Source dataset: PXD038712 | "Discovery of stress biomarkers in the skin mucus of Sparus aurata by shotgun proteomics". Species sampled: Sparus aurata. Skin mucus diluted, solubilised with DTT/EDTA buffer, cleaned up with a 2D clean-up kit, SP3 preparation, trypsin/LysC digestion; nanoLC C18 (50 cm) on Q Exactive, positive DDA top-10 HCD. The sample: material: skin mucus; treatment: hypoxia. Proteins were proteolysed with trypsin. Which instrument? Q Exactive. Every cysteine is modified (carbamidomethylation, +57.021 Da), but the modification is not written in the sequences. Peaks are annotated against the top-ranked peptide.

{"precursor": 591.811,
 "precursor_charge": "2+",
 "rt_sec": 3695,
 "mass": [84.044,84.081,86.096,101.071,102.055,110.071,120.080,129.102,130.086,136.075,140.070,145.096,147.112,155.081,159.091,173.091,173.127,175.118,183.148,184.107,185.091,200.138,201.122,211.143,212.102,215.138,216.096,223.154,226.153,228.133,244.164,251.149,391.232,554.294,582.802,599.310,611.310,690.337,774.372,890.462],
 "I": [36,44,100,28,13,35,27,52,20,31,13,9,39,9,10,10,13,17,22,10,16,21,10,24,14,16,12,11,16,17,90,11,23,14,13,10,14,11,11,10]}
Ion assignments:
y1 +K	147.112
y2 +P	244.164
y3 +F	391.232
y4 +Y	554.294
y1-H2O	129.102
y1-NH3	130.086
y2-H2O	226.153
b2-H2O	212.102
b6-H2O	611.310
b7-H2O	774.372
a1	101.071
precursor-H2O(2+)	582.802
int. TA-CO	145.096
int. TA-H2O	155.081
int. TA	173.091
int. NI-CO	200.138
int. TN	216.096
int. NI	228.133
imm(Q-NH3)	84.044
imm(K-NH3)	84.081
imm(L/I)	86.096
imm(F)	120.080
imm(Y)	136.075
Ranked matches: {"QTATNIYFPK": "90%"}
Calculated monoisotopic mass: 1181.6081 Da
Cleavages seen: 4 of 9
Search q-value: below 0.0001
Organism: Sparus aurata
Stretches of unproven order: Q1-I6